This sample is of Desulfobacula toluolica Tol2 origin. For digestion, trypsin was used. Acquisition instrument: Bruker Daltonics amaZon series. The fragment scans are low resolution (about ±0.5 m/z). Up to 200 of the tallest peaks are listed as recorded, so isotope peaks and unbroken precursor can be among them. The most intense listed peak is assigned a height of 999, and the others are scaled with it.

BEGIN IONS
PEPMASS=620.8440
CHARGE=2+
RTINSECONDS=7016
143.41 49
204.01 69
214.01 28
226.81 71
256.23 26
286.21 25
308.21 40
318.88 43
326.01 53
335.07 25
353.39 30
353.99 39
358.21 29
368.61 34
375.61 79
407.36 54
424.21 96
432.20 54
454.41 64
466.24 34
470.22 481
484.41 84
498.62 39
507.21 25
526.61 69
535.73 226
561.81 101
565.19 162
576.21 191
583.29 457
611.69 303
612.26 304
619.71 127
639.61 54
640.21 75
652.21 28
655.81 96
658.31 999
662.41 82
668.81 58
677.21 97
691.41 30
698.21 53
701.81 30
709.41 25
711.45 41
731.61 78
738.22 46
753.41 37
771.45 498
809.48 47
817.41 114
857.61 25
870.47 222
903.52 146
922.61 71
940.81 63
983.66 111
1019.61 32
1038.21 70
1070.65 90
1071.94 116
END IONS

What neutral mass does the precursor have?
Take the m/z, subtract 1.00728, multiply what remains by 2, and you get 1239.673 Da.

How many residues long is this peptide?
The peptide has 12 residues.

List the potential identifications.
AVSLVLPELDGK - very high, 99%

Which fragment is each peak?
204.01 y2 +GK, 432.20 y4 +LD, 658.31 y6 +PE, 771.45 y7 +L, 870.47 y8 +V, 983.66 y9 +L, 1070.65 y10 +S, 535.73 y10++, 470.22 b5, 583.29 b6 +L, 809.48 b8 +PE, 922.61 b9 +L, 753.41 y7-H2O, 353.39 b4-H2O, 565.19 b6-H2O, 662.41 b7-H2O, 1019.61 b10-H2O, 612.26 parent-H2O++

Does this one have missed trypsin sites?
None were missed.

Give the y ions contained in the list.
y2, y4, y6, y7, y8, y9 and y10.